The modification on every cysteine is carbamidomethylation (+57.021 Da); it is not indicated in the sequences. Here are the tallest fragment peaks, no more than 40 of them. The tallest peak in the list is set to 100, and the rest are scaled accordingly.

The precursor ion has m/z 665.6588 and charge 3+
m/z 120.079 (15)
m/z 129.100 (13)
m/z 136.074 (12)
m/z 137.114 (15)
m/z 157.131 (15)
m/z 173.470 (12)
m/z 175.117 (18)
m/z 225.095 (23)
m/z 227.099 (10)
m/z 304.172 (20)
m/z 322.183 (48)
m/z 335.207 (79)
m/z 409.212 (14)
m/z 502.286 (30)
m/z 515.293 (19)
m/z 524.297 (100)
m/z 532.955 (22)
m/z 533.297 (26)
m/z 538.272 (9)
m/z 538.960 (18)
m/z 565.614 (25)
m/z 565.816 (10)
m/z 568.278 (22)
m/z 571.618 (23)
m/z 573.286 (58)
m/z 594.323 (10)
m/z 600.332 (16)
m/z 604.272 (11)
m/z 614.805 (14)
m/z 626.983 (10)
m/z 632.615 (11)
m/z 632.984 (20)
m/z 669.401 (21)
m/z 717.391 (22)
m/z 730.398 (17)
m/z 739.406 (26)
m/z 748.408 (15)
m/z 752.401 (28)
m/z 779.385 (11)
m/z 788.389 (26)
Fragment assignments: no assignments
Best hit: none found
Observed mass: 1993.955 Da

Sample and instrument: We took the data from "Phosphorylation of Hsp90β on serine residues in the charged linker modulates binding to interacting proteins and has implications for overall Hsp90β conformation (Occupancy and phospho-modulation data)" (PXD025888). The sample is from Homo sapiens. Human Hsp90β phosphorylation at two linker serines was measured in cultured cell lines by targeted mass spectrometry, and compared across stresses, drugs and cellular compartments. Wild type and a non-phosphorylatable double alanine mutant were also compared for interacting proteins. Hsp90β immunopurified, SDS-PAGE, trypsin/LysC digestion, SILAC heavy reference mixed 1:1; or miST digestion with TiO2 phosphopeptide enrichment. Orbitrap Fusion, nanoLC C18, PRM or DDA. Tandem mass spectra were obtained on Orbitrap Fusion.